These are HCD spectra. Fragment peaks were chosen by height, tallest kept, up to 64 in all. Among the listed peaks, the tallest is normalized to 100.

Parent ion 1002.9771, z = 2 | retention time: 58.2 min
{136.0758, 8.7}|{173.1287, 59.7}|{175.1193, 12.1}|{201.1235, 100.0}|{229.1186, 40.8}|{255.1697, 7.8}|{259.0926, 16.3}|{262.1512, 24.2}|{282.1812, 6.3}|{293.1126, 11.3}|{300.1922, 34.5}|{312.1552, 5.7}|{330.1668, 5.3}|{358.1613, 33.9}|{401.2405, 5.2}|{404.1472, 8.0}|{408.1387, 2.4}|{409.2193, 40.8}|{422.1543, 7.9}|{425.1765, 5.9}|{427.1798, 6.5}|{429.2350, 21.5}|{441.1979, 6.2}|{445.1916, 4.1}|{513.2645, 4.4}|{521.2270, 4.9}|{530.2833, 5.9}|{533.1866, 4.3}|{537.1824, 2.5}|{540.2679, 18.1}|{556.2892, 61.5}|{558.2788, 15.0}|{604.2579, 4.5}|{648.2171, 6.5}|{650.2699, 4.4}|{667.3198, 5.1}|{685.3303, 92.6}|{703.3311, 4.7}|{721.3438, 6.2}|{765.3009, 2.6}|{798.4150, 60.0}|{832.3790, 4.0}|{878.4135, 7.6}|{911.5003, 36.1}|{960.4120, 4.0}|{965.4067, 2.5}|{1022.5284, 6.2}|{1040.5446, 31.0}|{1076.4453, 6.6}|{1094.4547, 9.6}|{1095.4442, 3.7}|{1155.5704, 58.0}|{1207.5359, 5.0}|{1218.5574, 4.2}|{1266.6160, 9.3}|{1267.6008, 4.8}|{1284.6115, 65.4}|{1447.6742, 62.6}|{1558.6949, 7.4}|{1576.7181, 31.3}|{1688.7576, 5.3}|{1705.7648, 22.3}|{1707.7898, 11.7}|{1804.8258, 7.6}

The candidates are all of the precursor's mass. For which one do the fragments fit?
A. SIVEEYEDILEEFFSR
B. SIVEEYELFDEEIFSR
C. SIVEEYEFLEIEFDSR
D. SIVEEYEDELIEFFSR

D, i.e. SIVEEYEDELIEFFSR. Matched fragment ions of the b and y series: 18 for A, 14 for B, 13 for C and 22 for D.

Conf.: almost certain
Fragment matches: 175.1193 y1 | 262.1512 y2 | 409.2193 y3 | 556.2892 y4 | 685.3303 y5 | 798.4150 y6 | 911.5003 y7 | 1040.5446 y8 | 1155.5704 y9 | 1284.6115 y10 | 1447.6742 y11 | 1576.7181 y12 | 1705.7648 y13 | 1804.8258 y14 | 201.1235 b2 | 300.1922 b3 | 429.2350 b4 | 558.2788 b5 | 721.3438 b6 | 965.4067 b8 | 1094.4547 b9 | 1207.5359 b10 | 667.3198 y5-H2O | 1022.5284 y8-H2O | 1558.6949 y12-H2O | 282.1812 b3-H2O | 540.2679 b5-H2O | 703.3311 b6-H2O | 832.3790 b7-H2O | 1076.4453 b9-H2O | 173.1287 a2 | 401.2405 a4 | 530.2833 a5 | 229.1186 internal VE | 259.0926 internal EE | 293.1126 internal EY | 358.1613 internal VEE | 404.1472 internal EEY-H2O | 408.1387 internal YED | 422.1543 internal EEY | 521.2270 internal VEEY | 537.1824 internal EYED | 136.0758 imm. Y